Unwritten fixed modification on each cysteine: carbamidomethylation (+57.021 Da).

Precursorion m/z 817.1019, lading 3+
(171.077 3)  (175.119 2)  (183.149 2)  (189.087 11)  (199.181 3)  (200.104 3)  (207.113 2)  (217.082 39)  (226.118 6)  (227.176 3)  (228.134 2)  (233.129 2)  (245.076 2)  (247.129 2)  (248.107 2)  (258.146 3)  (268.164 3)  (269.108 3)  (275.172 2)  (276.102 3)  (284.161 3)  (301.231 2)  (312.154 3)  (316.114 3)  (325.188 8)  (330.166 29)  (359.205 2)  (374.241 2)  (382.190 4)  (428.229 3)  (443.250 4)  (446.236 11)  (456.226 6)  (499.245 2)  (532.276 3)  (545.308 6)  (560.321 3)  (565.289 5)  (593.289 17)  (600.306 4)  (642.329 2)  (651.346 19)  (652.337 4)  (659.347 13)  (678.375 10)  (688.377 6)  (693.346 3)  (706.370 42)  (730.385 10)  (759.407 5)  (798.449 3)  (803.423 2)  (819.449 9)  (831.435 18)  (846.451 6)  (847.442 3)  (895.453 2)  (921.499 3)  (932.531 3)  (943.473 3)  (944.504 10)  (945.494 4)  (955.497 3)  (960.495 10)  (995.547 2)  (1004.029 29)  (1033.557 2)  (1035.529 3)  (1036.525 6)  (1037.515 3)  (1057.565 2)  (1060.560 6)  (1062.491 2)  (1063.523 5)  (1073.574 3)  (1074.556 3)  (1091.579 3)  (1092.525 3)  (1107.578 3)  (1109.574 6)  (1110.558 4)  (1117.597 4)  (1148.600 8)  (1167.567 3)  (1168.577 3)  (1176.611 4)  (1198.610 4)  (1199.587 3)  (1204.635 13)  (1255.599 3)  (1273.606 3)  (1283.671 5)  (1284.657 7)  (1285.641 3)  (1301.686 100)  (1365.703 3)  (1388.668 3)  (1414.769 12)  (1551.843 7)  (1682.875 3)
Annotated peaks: 175.119 [y1] | 189.087 [a2] | 199.181 [internal-IL-CO] | 217.082 [b2] | 226.118 [internal-PQ] | 227.176 [internal-IL] | 228.134 [internal-QV] | 269.108 [internal-MH] | 284.161 [internal-VSP] | 312.154 [b3-H2O] | 325.188 [internal-PQV] | 330.166 [b3] | 359.205 [y3] | 382.190 [internal-MHL] | 428.229 [y4-H2O] | 443.250 [b4] | 446.236 [y4] | 456.226 [internal-PQVM] | 545.308 [y5] | 593.289 [internal-PQVMH] | 651.346 [y12++] | 659.347 [y6] | 706.370 [internal-PQVMHL] | 730.385 [y7] | 831.435 [y8] | 955.497 [y17++] | 1004.029 [y18++] | 1035.529 [b9] | 1107.578 [y10] | 1204.635 [y11] | 1283.671 [y12-H2O] | 1284.657 [y12-NH3] | 1301.686 [y12] | 1414.769 [y13] | 1682.875 [y15]
Candidate sequences:
* SEILPQVMHLPPYLTANVSPSR (0.99)
Chemical formula: C110H177N29O32S; Mass error: +0.1 ppm; Share of listed intensity explained: 65%; Bond coverage: 16 of 21; Protein match: HYDIN/VesB/CFA65-like Ig-like domain-containing protein (PBR_1633, D8DVM6); Residues: 168-189; Protein's organism: Segatella baroniae; Precursor neutral mass: 2448.284 Da

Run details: The sample was sourced from Segatella baroniae B14. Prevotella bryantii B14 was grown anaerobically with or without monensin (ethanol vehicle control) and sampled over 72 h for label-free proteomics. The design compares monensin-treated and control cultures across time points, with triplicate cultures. Experimental condition: strain: B14; material: cells; medium: M2-B. Digested with trypsin. Instrument: Q Exactive HF, HCD.